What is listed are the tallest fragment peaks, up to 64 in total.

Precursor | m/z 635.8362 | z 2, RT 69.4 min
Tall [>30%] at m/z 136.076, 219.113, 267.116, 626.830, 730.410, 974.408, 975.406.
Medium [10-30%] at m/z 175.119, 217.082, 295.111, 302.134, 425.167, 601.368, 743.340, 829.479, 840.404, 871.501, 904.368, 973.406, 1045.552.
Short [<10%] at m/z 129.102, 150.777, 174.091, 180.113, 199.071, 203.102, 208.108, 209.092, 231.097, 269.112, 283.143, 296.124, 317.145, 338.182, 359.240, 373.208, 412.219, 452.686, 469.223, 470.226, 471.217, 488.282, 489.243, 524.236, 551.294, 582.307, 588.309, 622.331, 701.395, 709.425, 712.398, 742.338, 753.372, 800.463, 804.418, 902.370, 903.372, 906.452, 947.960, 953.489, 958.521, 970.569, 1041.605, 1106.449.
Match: QPSEVELEALR
Confidence: very high, 99%
Formula: C54H91N15O20 | Calculated mass: 1269.6565 Da | Backbone bonds with an ion: 8 of 10 | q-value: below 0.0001 | Protein: NAD(P)H dehydrogenase (quinone) (CHLRE_10g456000v5, A8I0H0) | Residues: 254-264 | Protein's organism: Chlamydomonas reinhardtii | Measured neutral mass: 1269.658 Da | Order not shown by the fragments: Q1-P2, A9-L10
Peaks accounted for: [(175.119, "y1"), (359.240, "y3"), (488.282, "y4"), (601.368, "y5"), (730.410, "y6"), (829.479, "y7"), (958.521, "y8"), (1045.552, "y9"), (712.398, "y6-H2O"), (208.108, "b2-H2O"), (209.092, "b2-NH3"), (296.124, "b3-NH3"), (425.167, "b4-NH3"), (524.236, "b5-NH3"), (626.830, "p-H2O++")]

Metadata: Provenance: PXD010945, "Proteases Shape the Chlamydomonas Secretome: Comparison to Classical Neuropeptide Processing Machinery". The origin of the sample is Chlamydomonas reinhardtii. Sample details: material: soluble secretome of mating gametes; extract: SDS-PAGE gel slice, tryptic digest. Proteolytic enzyme: trypsin. Run on Orbitrap Fusion.